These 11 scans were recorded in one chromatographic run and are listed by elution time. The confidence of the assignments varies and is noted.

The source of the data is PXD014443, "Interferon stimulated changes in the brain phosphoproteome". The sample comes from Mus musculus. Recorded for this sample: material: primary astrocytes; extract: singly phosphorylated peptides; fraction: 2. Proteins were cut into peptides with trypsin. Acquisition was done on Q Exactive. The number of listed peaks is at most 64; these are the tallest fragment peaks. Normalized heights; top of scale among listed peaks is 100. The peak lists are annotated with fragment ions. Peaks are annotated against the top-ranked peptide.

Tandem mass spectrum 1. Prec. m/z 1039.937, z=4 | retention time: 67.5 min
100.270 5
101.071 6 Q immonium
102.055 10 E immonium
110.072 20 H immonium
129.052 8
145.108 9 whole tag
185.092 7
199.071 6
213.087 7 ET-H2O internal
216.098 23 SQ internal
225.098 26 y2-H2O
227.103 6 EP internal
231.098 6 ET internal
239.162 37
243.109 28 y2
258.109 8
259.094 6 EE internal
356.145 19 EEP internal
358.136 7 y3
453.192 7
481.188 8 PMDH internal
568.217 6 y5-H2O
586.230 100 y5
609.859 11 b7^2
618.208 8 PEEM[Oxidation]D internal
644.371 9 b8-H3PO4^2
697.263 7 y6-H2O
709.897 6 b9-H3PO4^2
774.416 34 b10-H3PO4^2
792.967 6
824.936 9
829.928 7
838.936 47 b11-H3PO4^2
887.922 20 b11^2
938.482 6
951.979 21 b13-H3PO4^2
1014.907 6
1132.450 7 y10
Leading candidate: [iTRAQ4plex]-SK[iTRAQ4plex]AQK[iTRAQ4plex]ENS[Phospho]MEEPEEM[Oxidation]DSQDAETTNTTEPMDHS isolated at M+2 - 50%; alternatively [iTRAQ4plex]-S[Phospho]K[iTRAQ4plex]AQK[iTRAQ4plex]ENSMEEPEEM[Oxidation]DSQDAETTNTTEPMDHS isolated at M+2 - 25%; alternatively [iTRAQ4plex]-SK[iTRAQ4plex]AQK[iTRAQ4plex]ENS[Phospho]MEEPEEM[Oxidation]DSQ[Deamidated]DAETTNTTEPMDHS isolated at M+1 - 5%; alternatively [iTRAQ4plex]-SK[iTRAQ4plex]AQK[iTRAQ4plex]ENS[Phospho]MEEPEEM[Oxidation]DSQDAETTN[Deamidated]TTEPMDHS isolated at M+1 - 5%

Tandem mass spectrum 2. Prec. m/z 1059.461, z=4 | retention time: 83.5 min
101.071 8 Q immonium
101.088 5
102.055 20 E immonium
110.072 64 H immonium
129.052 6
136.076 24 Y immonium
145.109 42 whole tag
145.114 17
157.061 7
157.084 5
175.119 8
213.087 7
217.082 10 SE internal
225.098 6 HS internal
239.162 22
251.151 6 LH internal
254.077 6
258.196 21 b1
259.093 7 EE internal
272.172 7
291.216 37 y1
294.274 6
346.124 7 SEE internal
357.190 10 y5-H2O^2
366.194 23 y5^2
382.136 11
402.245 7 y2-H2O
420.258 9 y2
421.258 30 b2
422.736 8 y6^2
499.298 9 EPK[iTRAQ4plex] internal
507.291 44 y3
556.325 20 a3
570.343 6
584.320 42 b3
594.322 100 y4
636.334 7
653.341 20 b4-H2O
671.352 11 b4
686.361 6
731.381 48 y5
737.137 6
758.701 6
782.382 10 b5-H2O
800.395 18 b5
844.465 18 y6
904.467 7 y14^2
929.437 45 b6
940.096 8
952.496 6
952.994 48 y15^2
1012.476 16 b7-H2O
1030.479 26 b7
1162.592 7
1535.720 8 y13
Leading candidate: [iTRAQ4plex]-IYYSEETSS[Phospho]DQGNEDEEEPK[iTRAQ4plex]EASSSTELHSSEK[iTRAQ4plex] isolated at M+1 - 50%; alternatively [iTRAQ4plex]-IYYSEETS[Phospho]SDQGNEDEEEPK[iTRAQ4plex]EASSSTELHSSEK[iTRAQ4plex] isolated at M+1 - 25%; alternatively [iTRAQ4plex]-IYYSEETS[Phospho]SDQGN[Deamidated]EDEEEPK[iTRAQ4plex]EASSSTELHSSEK[iTRAQ4plex] - 15%

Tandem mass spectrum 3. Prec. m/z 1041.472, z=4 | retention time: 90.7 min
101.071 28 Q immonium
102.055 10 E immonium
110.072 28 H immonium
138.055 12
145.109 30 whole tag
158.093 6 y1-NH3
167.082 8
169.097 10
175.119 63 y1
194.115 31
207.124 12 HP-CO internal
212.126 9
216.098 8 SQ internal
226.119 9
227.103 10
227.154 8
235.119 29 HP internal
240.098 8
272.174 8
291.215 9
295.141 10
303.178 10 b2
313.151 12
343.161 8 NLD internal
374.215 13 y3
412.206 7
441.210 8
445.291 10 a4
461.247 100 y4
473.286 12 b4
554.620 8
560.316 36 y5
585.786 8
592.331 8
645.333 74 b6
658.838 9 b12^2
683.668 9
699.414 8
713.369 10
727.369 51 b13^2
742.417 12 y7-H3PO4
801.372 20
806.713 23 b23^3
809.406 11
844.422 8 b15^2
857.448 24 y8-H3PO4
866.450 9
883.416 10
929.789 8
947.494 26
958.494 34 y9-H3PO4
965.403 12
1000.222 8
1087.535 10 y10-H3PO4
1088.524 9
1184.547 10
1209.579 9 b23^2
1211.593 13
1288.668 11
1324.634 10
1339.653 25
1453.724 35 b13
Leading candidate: [iTRAQ4plex]-TGGIGDSRPPSFHPHASGGSQENLDNDTETDS[Phospho]LVSAQR isolated at M+2 - 90%

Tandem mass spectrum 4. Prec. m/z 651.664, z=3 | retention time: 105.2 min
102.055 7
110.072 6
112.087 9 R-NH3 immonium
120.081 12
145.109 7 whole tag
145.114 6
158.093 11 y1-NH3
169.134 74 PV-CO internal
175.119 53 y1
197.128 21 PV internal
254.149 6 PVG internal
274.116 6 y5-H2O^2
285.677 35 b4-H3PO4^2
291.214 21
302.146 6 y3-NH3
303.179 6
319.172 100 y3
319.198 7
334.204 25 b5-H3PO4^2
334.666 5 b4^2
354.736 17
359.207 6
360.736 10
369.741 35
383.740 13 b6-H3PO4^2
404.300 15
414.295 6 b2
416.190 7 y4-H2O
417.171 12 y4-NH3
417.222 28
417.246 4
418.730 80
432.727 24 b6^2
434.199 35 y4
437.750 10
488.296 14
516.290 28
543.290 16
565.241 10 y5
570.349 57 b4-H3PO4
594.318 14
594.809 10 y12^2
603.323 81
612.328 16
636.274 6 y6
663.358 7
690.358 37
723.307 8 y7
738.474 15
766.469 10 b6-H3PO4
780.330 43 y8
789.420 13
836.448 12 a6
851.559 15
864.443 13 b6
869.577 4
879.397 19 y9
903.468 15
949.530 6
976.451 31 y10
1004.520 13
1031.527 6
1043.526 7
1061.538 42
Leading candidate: [iTRAQ4plex]-IRS[Phospho]SPVLPVGSAMN[Deamidated]GSR - 70%

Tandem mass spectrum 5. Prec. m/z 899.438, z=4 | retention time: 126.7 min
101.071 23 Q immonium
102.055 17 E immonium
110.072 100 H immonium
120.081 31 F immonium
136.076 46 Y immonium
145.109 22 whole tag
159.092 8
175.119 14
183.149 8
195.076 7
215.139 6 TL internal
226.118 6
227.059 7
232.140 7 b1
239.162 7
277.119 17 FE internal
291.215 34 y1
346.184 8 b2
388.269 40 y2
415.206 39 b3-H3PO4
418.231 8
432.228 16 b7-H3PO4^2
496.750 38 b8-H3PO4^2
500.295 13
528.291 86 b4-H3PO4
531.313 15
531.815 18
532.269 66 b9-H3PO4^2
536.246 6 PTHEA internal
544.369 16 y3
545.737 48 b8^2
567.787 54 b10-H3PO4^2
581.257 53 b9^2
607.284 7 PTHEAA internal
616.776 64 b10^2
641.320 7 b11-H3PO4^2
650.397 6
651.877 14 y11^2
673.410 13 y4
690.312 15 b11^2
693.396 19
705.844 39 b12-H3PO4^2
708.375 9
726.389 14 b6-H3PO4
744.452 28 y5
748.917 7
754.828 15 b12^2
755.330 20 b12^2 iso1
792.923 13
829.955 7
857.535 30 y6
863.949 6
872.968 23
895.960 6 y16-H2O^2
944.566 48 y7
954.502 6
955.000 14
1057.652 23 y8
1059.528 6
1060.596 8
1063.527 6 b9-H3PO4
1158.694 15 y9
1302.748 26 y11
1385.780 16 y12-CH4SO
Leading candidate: [iTRAQ4plex]-SNS[Phospho]IPTHEAAFELYSGSQM[Oxidation]GSTLSLAERPK[iTRAQ4plex] isolated at M+2 - 95%

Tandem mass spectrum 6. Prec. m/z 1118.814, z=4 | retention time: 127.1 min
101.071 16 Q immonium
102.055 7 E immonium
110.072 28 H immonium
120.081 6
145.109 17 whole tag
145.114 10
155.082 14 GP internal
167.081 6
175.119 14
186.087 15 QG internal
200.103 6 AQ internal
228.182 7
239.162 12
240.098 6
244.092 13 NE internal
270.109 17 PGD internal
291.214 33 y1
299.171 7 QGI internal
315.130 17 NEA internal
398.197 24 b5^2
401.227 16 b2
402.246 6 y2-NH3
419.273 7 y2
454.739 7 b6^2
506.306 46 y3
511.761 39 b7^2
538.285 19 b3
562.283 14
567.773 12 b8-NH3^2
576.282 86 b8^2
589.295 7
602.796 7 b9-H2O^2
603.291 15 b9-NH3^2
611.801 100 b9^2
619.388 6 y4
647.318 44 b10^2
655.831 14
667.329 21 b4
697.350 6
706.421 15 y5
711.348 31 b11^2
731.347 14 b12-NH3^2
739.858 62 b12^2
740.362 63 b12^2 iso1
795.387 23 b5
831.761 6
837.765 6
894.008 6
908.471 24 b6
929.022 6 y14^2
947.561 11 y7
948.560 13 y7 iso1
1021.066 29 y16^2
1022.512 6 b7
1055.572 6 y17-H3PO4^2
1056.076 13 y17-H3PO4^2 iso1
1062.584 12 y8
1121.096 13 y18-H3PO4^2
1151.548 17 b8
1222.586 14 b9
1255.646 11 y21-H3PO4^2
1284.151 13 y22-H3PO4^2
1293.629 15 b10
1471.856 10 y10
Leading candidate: [iTRAQ4plex]-QQHEQLNEAAQGILTGPGDMS[Phospho]PSASQVHK[iTRAQ4plex]DLQSISQK[iTRAQ4plex] isolated at M+2 - 95%

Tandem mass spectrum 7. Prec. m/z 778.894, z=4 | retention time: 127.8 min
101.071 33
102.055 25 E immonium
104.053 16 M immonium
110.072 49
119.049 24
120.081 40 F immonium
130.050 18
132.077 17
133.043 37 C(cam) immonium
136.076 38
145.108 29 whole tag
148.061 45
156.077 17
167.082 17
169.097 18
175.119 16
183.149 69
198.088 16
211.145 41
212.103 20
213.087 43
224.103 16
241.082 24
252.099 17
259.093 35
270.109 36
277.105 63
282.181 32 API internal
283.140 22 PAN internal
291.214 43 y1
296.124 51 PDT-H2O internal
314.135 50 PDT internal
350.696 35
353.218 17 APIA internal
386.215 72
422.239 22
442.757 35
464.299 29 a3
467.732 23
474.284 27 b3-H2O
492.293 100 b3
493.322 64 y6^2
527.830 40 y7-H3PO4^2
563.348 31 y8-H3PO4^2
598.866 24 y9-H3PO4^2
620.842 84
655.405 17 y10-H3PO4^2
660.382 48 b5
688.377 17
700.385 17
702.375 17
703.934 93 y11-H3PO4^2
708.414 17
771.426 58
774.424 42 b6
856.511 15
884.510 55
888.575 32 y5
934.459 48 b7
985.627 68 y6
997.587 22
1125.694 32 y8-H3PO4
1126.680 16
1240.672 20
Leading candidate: [iTRAQ4plex]-ISFPANC[Carbamidomethyl]PDTMASAPIAAS[Phospho]PPVK[iTRAQ4plex]EK[iTRAQ4plex] isolated at M+1 - 98%

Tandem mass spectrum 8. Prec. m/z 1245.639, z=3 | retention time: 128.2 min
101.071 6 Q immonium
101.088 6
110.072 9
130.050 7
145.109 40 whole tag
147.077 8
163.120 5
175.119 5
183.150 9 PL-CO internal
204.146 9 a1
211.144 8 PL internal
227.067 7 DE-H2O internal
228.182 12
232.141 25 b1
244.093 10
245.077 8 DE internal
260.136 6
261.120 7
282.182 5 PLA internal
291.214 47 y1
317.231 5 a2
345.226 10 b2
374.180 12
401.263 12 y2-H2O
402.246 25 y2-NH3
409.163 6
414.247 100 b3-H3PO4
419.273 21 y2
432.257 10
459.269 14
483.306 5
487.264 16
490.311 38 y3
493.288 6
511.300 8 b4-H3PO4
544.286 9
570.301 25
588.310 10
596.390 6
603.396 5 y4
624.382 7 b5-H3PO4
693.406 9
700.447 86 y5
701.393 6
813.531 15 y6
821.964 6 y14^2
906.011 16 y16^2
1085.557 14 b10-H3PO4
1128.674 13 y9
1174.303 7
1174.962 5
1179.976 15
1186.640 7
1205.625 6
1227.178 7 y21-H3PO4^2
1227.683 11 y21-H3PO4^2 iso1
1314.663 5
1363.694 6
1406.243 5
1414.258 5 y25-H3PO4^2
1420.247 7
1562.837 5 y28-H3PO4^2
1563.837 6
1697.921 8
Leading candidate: [iTRAQ4plex]-SLS[Phospho]PLSGTTDTK[iTRAQ4plex]AES[Phospho]PAGRVSDESVLPLAQK[iTRAQ4plex] isolated at M+1 - 80%; alternatively [iTRAQ4plex]-SLS[Phospho]PLSGTTDT[Phospho]K[iTRAQ4plex]AESPAGRVSDESVLPLAQK[iTRAQ4plex] isolated at M+1 - 10%; alternatively [iTRAQ4plex]-SLSPLS[Phospho]GTTDTK[iTRAQ4plex]AES[Phospho]PAGRVSDESVLPLAQK[iTRAQ4plex] isolated at M+1 - 10%

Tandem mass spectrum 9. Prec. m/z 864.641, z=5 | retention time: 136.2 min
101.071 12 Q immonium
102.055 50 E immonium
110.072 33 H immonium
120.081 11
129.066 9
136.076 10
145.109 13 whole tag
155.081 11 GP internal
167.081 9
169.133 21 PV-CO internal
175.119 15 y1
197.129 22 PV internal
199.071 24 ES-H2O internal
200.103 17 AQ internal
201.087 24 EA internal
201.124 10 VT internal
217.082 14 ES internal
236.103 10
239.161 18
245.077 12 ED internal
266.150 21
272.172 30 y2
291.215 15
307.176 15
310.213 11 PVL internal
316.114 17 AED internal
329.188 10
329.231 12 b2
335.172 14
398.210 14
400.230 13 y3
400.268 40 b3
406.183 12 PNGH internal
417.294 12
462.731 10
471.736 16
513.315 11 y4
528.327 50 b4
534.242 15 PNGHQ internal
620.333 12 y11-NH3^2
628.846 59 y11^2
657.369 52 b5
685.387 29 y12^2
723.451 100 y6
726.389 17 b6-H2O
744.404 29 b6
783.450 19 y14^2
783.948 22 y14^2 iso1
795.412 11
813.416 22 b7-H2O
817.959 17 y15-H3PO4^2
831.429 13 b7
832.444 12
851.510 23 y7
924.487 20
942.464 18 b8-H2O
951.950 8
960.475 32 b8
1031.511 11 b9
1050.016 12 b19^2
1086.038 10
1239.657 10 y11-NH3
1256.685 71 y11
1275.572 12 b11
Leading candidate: [iTRAQ4plex]-LAAQESSEAEDVTVDRGPVAQLSSS[Phospho]PVLPNGHQPLLQPR isolated at M+2 - 90%; alternatively [iTRAQ4plex]-LAAQESSEAEDVTVDRGPVAQLS[Phospho]SSPVLPNGHQPLLQPR isolated at M+2 - 5%

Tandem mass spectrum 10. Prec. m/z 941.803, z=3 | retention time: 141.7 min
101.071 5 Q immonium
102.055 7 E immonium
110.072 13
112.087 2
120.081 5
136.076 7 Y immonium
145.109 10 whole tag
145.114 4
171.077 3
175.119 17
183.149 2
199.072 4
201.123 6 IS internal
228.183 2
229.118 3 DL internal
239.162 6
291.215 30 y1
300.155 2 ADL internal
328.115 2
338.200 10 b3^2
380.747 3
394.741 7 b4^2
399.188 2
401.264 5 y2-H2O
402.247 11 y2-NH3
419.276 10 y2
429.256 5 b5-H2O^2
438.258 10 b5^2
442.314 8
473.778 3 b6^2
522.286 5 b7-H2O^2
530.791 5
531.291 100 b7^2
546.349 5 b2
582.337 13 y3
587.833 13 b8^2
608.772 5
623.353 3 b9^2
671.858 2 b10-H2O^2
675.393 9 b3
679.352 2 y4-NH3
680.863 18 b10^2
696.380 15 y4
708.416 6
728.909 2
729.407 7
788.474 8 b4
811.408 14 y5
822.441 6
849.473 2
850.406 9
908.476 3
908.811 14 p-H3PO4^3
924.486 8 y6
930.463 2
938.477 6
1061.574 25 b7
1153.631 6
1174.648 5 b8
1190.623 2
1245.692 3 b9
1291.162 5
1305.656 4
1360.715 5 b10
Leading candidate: [iTRAQ4plex]-EK[iTRAQ4plex]EISADLADLS[Phospho]EELDNYQK[iTRAQ4plex] isolated at M+1 - 99%

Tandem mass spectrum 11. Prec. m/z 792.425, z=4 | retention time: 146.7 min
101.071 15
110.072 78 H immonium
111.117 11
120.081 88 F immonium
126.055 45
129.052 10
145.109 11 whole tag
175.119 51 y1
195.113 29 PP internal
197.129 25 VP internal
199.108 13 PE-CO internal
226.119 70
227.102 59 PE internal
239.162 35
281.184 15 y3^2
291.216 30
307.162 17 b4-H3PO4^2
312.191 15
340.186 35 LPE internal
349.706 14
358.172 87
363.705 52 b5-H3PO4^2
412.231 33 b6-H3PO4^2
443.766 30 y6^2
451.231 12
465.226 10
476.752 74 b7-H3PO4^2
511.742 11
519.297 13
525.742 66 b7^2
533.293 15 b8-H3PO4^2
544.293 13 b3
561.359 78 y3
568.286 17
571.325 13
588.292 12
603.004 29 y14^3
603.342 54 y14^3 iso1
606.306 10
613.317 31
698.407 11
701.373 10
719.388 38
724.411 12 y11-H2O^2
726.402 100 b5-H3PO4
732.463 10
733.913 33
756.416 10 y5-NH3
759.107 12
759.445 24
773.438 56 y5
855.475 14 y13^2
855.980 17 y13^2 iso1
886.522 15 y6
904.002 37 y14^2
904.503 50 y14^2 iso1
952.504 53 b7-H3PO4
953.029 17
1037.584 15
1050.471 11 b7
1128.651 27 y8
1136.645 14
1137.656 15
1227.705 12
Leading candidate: [iTRAQ4plex]-RENS[Phospho]LPEIVPPPFHTVLELPDNK[iTRAQ4plex]R isolated at M+1 - 99%